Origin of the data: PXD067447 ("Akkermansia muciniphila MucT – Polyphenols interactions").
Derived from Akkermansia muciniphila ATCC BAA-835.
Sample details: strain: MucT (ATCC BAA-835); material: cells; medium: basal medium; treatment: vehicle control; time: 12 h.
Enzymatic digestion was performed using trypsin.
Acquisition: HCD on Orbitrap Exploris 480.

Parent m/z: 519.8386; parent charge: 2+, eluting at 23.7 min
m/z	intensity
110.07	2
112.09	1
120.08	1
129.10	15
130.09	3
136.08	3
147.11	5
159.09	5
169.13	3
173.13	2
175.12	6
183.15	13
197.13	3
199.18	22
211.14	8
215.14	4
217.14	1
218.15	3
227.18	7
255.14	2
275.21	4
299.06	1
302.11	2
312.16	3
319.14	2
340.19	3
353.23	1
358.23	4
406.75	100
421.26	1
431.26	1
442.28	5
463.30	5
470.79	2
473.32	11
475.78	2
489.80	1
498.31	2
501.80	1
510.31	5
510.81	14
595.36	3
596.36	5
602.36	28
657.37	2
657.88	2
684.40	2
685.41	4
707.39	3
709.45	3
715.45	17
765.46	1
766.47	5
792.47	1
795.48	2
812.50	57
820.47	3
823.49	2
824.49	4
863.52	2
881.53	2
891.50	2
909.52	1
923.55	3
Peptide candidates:
1) LLPLEGKLR: fair
2) ILPLEGKLR: speculative
Leucine and isoleucine cannot be told apart here.
Precursor neutral mass: 1037.663 Da
Peaks accounted for, assuming the first: [(112.09, "imm R-NH3"), (175.12, "y(1)"), (183.15, "internal LP-CO"), (199.18, "a(2)"), (211.14, "internal LP"), (227.18, "b(2)"), (340.19, "internal PLE"), (358.23, "y(6)++"), (406.75, "y(7)++"), (463.30, "y(8)++"), (473.32, "y(4)"), (602.36, "y(5)"), (715.45, "y(6)"), (795.48, "y(7)-NH3"), (812.50, "y(7)")]